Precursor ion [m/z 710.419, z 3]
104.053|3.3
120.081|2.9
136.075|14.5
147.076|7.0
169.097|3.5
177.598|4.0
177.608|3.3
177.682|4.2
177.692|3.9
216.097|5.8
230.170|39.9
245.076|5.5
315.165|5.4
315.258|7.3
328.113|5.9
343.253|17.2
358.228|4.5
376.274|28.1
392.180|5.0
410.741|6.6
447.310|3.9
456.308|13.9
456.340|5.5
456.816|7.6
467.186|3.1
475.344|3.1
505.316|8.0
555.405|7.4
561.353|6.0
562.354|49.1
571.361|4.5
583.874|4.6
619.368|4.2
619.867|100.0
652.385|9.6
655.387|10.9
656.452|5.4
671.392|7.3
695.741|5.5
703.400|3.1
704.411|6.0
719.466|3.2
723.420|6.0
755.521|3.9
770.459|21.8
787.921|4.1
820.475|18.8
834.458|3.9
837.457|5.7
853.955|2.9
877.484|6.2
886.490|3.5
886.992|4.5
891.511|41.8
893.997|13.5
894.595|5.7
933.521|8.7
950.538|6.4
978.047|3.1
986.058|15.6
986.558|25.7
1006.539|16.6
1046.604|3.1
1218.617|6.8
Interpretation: [TMT6plex]-LLVTVRPDDAPAFEK[TMT6plex] (secure)
Elemental formula: C92[13C]8H163N21[15N]2O27; Monoisotopic mass: 2128.2298 Da; Backbone bonds with an ion: 13 of 14; Protein: Phosphoribosylformylglycinamidine synthase subunit PurL (purL, A0ABX6NF98); Protein's organism: Oceanidesulfovibrio marinus; Order not fixed by the main ion series: P7-D8
Fragment matches: 376.274 is y(1); 505.316 is y(2); 652.385 is y(3); 723.420 is y(4); 820.475 is y(5); 410.741 is y(5)++; 891.511 is y(6); 1006.539 is y(7); 1218.617 is y(9); 787.921 is y(12)++; 837.457 is y(13)++; 893.997 is y(14)++; 343.253 is b(1); 456.340 is b(2); 555.405 is b(3); 656.452 is b(4); 755.521 is b(5); 562.354 is b(8)++; 619.867 is b(9)++; 655.387 is b(10)++; 877.484 is b(14)++; 894.595 is b(6)-NH3; 447.310 is b(6)-H2O++; 315.258 is a(1); 704.411 is p-H2O+++; 169.097 is internal AP; 328.113 is internal PDD; 120.081 is Imm-F; 230.170 is intact tag

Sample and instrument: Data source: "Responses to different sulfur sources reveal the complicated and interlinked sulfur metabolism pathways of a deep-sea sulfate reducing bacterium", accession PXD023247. The sample derives from Oceanidesulfovibrio marinus. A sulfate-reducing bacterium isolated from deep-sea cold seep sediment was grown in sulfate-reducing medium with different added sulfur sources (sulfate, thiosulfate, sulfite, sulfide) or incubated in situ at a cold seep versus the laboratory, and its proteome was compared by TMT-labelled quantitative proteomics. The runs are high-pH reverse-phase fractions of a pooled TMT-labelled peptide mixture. Experimental condition: run type: fraction series; strain: CS1; material: cells. The peptides come from proteins digested with trypsin. The fragmentation method was HCD, and the measurements were made on Q Exactive Plus.